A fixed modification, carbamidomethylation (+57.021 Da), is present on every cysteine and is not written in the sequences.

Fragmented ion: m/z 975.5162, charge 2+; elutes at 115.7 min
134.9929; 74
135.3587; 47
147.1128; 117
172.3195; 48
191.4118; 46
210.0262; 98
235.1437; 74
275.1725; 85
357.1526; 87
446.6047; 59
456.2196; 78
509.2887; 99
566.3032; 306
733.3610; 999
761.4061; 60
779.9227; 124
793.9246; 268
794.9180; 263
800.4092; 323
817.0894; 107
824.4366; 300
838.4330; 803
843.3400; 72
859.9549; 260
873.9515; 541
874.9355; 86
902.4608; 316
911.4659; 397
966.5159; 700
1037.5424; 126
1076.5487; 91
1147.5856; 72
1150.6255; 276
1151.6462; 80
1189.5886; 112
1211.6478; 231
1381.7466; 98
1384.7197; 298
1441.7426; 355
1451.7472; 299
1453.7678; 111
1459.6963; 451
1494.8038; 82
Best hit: YVEVGRVAYISFGPHAGK 99%
Modified residues: none; Formula: C91H136N24O24; Precursor error: +1.0 ppm; Matched intensity: 49%; Bonds covered: 10 of 17
Peak labels: 147.11 [y1], 235.14 [a2], 275.17 [y3], 509.29 [y5], 566.30 [y6], 779.92 [y15^2], 800.41 [y8], 838.43 [b15^2], 873.95 [b16^2], 902.46 [b17^2], 966.52 [prec-18^2], 1037.54 [b9], 1076.55 [y10], 1147.59 [y11], 1150.63 [b10], 1384.72 [b12], 1441.74 [b13]

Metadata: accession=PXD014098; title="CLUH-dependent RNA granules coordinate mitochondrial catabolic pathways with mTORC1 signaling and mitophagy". The biological source of the sample is Mus musculus. Sample details: material: primary hepatocytes; genotype: liver-specific Cluh knockout. Protease for the digest: trypsin. MS2 spectra: HCD, acquired on Q Exactive.